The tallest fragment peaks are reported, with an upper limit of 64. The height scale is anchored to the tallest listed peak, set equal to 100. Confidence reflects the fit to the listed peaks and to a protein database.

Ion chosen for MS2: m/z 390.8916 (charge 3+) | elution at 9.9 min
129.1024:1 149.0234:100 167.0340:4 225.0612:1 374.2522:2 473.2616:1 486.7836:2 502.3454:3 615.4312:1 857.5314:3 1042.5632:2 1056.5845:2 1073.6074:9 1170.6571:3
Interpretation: PTDNQIKARK
Confidence: confident, 99%
Modifications: none; Molecular formula: C49H87N17O16; Explained intensity: 20%; Backbone bonds with an ion: 6 of 9; Organism: Homo sapiens; Observed mass: 1169.653 Da; Order not fixed by the main ion series: N4-Q5, A8-K10
Peak labels: 129.10 = y1-H2O, 374.25 = y3, 486.78 = y8 2+, 502.35 = y4, 615.43 = y5, 857.53 = y7, 1056.58 = y9-NH3, 1073.61 = y9, 1170.66 = prec

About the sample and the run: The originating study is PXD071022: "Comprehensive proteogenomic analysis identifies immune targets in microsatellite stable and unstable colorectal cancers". The sample comes from Homo sapiens. Conditions of this sample: material: primary tumor tissue (rectum); clinical group: rectum adenocarcinoma; extract: HLA class I peptides (W6/32 immunoprecipitation). The workflow contained no protease digestion step. The peptides were measured on Orbitrap Ascend.